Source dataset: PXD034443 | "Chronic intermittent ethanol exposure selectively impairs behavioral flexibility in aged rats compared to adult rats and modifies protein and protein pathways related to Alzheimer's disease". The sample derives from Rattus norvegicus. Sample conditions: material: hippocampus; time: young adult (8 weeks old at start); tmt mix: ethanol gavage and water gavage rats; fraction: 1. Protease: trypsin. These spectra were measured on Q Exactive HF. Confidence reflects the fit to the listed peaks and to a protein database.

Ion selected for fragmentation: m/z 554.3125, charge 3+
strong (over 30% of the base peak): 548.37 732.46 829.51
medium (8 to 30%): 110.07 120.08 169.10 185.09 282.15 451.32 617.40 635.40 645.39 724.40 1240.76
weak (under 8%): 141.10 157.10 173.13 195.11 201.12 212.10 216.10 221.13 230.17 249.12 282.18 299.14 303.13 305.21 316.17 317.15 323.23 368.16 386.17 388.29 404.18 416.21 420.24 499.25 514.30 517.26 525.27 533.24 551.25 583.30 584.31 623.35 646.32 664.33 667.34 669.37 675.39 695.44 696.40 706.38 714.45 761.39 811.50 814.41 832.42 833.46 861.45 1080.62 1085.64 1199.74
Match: ISSQTFPAPPSPK[+304.2071]
Confidence in the match: confident, 99%
Formula: C70[13C]7H122N16[15N]2O22; Theoretical neutral mass: 1659.9157 Da; Precursor error: +0.0 ppm; Matched intensity: 75%; Bonds covered: 10 of 12; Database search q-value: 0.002; From protein: ATP synthase F(0) complex subunit 8 (Mt-atp8, P11608); Residues: 28-40; Measured neutral mass: 1659.916 Da
Annotated peaks: y1 451.32, y2 548.37, y3 635.40, y4 732.46, y5 829.51, b2 201.12, b4 416.21, b5 517.26, b6 664.33, b7 761.39, b8 832.42, y3-H2O 617.40, y4-H2O 714.45, y5-H2O 811.50, b5-H2O 499.25, b6-H2O 646.32, b8-H2O 814.41, a2 173.13, int PA-CO 141.10, int PS-CO 157.10, int PA 169.10, int PS 185.09, int PP 195.11, int SQ 216.10, int TF-CO 221.13, int TF 249.12, int PPS 282.15, int SQT-H2O 299.14, int SSQ 303.13, int FPA 316.17, int SQT 317.15, int SSQT 404.18, imm F 120.08, cleaved tag 305.21